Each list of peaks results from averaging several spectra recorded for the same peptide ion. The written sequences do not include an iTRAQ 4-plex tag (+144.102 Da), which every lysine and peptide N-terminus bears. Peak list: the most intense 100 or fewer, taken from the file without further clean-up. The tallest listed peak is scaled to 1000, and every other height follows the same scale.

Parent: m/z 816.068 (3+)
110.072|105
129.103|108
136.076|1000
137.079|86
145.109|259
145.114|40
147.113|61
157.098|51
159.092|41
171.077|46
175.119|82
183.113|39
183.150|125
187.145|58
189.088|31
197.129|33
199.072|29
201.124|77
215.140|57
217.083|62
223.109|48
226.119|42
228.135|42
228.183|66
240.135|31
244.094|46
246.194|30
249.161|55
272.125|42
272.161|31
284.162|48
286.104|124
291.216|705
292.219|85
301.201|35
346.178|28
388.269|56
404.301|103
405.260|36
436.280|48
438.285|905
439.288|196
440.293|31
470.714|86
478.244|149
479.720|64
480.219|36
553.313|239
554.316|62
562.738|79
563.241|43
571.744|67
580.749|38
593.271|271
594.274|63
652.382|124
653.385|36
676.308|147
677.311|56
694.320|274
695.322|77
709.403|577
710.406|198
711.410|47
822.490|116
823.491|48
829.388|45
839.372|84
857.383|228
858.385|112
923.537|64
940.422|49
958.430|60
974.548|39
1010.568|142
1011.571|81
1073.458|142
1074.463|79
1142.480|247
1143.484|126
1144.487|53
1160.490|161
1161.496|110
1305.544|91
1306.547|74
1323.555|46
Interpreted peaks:
- y1, 291.216
- y2, 438.285
- y3, 553.313
- y4, 652.382
- y5, 709.403
- y6, 822.490
- y7, 923.537
- y8, 1010.568
- b3, 478.244
- b4, 593.271
- b5, 694.320
- b6, 857.383
- b7, 958.430
- b8, 1073.458
- b9, 1160.490
- b10, 1323.555
- b5-H2O, 676.308
- b6-H2O, 839.372
- b7-H2O, 940.422
- b9-H2O, 1142.480
- b10-H2O, 1305.544
- a6, 829.388
- int GV-CO, 129.103
- int GV, 157.098
- int ST-H2O, 171.077
- int IS-H2O, 183.113
- int TI-CO, 187.145
- int ST, 189.088
- int TI-H2O, 197.129
- int DT-H2O, 199.072
- int IS, 201.124
- int TI, 215.140
- int DT, 217.083
- int GVD, 272.125
- int TIG, 272.161
- Imm-Y, 136.076
- intact tag, 145.109
- Imm-Y iso1, 137.079
- y1 iso1, 292.219
- y2 iso1, 439.288
- y2 iso2, 440.293
- y3 iso1, 554.316
- b4 iso1, 594.274
- y4 iso1, 653.385
- b5-H2O iso1, 677.311
- b5 iso1, 695.322
- y5 iso1, 710.406
- y5 iso2, 711.410
- y6 iso1, 823.491
- b6 iso1, 858.385
- y8 iso1, 1011.571
- b8 iso1, 1074.463
- b9-H2O iso1, 1143.484
- b9-H2O iso2, 1144.487
- b9 iso1, 1161.496
- b10-H2O iso1, 1306.547
Ranked matches:
* FADDTYTDSYISTIGVDFK	99%
Mods: only the fixed ones
Molecular formula: C106[13C]6H164N22[15N]2O37
Calculated mass: 2445.1831 Da
Explained intensity: 83%
Cleavages seen: 16 of 18

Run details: Sample species: Plasmodium falciparum. The experiment used HCD for fragmentation.